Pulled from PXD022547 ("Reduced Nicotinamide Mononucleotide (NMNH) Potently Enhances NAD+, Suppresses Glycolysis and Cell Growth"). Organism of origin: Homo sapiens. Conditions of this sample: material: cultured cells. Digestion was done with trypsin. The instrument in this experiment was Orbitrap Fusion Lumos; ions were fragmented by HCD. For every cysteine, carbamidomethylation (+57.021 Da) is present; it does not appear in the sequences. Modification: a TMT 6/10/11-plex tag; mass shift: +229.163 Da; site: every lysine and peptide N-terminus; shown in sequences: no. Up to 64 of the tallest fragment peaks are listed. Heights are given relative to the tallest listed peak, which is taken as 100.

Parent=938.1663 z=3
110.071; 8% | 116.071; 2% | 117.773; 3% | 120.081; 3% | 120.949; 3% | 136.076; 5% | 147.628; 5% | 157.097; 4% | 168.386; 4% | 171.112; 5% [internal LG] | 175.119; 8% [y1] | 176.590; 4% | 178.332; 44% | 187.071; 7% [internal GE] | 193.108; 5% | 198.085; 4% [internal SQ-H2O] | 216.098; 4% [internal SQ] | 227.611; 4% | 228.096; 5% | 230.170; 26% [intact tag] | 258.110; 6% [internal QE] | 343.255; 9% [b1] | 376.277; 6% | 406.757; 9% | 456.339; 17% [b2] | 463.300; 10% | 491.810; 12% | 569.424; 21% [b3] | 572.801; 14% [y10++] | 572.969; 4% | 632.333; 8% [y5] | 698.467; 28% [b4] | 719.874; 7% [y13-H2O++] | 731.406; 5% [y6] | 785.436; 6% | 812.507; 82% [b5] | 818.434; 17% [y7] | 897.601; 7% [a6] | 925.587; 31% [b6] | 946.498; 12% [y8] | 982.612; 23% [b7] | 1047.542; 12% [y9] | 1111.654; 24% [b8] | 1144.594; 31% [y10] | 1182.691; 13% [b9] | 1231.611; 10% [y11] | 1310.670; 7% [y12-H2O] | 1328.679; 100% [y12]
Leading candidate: ILLENLGEASSQPSPTQSVQETVR (confidence 0.99)
Mods: only the fixed ones | Cleavages seen: 18 of 23 | Protein match: Intermembrane lipid transfer protein VPS13C (VPS13C, Q709C8) | Position in protein: 1881-1904 | Organism: Homo sapiens